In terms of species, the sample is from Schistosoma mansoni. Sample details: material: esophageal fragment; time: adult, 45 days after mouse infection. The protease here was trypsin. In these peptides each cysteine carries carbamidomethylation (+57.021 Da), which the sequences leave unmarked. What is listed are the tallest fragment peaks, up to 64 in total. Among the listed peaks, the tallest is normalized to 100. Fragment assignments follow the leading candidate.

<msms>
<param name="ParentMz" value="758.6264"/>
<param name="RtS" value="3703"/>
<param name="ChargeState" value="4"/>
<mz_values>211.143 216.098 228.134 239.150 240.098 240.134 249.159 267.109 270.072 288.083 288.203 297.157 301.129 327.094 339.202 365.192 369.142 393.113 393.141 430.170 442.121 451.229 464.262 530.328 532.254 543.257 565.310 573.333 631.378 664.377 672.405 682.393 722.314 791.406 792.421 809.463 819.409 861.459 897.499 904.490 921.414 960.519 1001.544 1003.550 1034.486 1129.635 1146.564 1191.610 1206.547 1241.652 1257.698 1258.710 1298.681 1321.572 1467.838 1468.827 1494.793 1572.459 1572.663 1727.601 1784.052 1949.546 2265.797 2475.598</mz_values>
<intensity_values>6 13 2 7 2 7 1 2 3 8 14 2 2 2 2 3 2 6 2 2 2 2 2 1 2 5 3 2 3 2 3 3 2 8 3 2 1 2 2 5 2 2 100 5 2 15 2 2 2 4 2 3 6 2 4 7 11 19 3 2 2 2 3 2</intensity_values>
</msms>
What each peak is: y2+ = 288.203, y4+ = 530.328, y5+ = 631.378, y6+ = 791.406, y7+ = 904.490, y8+ = 1001.544, y9+ = 1129.635, y10+ = 1257.698, y12+ = 1467.838, b3+ = 288.083, b3-H2O+ = 270.072, b4-H2O+ = 327.094, b5-H2O+ = 442.121, int. PI = 211.143, int. SQ = 216.098, int. HE = 267.109, int. YH = 301.129, int. PIQ = 339.202, int. YHE = 430.170, int. HEIA = 451.229, int. IYHE = 543.257, y10+ isotope = 1258.710
Possible sequences:
1. DGDGDSQYIYHEIAPIQKPLCTLEIR 0.90
Formula: C133H207N35O44S
Theoretical neutral mass: 3030.4757 Da
Explained intensity: 59%
Cleavages seen: 10 of 25
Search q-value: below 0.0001
Measured neutral mass: 3030.476 Da